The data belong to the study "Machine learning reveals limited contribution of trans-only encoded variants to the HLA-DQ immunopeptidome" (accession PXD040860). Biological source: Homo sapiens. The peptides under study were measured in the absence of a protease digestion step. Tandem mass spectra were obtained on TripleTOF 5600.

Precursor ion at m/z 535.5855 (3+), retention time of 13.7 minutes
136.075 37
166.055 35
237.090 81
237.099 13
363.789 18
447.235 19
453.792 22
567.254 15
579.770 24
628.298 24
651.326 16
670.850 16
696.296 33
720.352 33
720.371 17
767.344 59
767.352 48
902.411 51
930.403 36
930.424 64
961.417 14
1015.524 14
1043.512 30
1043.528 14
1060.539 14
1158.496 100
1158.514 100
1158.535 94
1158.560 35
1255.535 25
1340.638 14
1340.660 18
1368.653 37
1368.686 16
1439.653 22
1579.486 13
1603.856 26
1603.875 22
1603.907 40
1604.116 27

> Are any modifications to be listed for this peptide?
Yes, modified as follows: oxidation on M14.

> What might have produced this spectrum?
RHGSEEAYIDPIAM(ox), secure, 99%

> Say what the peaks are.
136.075 -> imm(Y), 166.055 -> y1, 237.090 -> y2, 447.235 -> y4, 567.254 -> b5, 579.770 -> b10^2, 628.298 -> b11^2, 696.296 -> b6, 720.352 -> b13^2, 767.344 -> b7, 902.411 -> a8, 930.403 -> b8, 1158.514 -> b10, 1340.660 -> a12, 1368.653 -> b12

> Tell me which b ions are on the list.
b5, b6, b7, b8, b10, b11, b12 and b13.

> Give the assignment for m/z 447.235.
m/z 447.235 is labelled y4, which refers to the last 4 residues (PIAM), charge 1+.

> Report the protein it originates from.
Linker for activation of T-cells family member 2 (LAT2, Q9GZY6), residues 103 to 116.

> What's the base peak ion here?
That's b10 at m/z 1158.514, in other words the first 10 residues (RHGSEEAYID), charge 1+.